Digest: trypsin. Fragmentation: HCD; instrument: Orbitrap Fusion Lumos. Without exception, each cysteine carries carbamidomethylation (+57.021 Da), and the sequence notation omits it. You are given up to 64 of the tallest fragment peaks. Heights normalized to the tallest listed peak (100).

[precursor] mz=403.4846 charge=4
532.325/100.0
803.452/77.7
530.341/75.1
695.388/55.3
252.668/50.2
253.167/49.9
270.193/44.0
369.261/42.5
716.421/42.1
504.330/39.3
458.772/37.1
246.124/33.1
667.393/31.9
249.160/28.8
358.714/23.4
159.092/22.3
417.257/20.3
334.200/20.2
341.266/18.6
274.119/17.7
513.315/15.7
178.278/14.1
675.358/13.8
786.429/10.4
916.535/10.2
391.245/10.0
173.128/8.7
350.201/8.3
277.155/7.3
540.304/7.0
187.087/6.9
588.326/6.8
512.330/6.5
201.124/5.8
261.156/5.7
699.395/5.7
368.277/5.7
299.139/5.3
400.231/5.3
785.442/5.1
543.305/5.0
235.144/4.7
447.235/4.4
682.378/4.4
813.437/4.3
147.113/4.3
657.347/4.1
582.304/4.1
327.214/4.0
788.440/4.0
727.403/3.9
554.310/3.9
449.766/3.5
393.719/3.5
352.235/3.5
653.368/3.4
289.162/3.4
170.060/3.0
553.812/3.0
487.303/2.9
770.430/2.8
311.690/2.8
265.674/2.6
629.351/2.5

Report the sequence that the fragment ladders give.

Precursor at m/z 403.4846 and 4+, hence neutral mass 1609.909 Da.

y series | from C-terminus | start H2O + H+ (19.018):
y1 147.113: +128.095 = K
y2 261.156: +114.043 = N
y3 417.257: +156.101 = R
y4 530.341: +113.084 = L/I
y5 716.421: +186.080 = W
y6 803.452: +87.031 = S
y7 916.535: +113.083 = L/I
End of the y ladder to MH+: 694.38 = a stretch that the mass alone does not identify

Stepping through the b ions from the N-terminus, beginning from a proton (1.007):
b2 270.193: +269.186 = possibly L/I + R
b3 369.261: +99.068 = V
b4 532.325: +163.064 = Y
b5 695.388: +163.063 = Y

Putting the steps together: <269.186>VYYLSWLRNK. This is not a full sequence. I and L are not distinguished.

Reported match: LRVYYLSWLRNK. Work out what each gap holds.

269.186: LR, 269.185 by calculation
Peptide mass: 1609.909 Da (calculated).

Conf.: confident, 99%
Marked peaks: 147.11 (y1), 159.09 (Imm-W), 173.13 (LS-28 internal), 201.12 (LS internal), 246.12 (SW-28 internal), 249.16 (YL-28 internal), 253.17 (b2-17), 261.16 (y2), 265.67 (y4^2+), 270.19 (b2), 274.12 (SW internal), 277.16 (YL internal), 341.27 (a3), 350.20 (y5-17^2+), 352.24 (b3-17), 358.71 (y5^2+), 369.26 (b3), 393.72 (y6-17^2+), 400.23 (y3-17), 417.26 (y3), 449.77 (y7-18^2+), 458.77 (y7^2+), 504.33 (a4), 512.33 (y4-18), 513.32 (y4-17), 530.34 (y4), 532.33 (b4), 540.30 (y8^2+), 543.31 (SWLR internal), 582.30 (RVYY internal), 667.39 (a5), 695.39 (b5), 699.40 (y5-17), 716.42 (y5), 785.44 (y6-18), 786.43 (y6-17), 803.45 (y6), 916.54 (y7)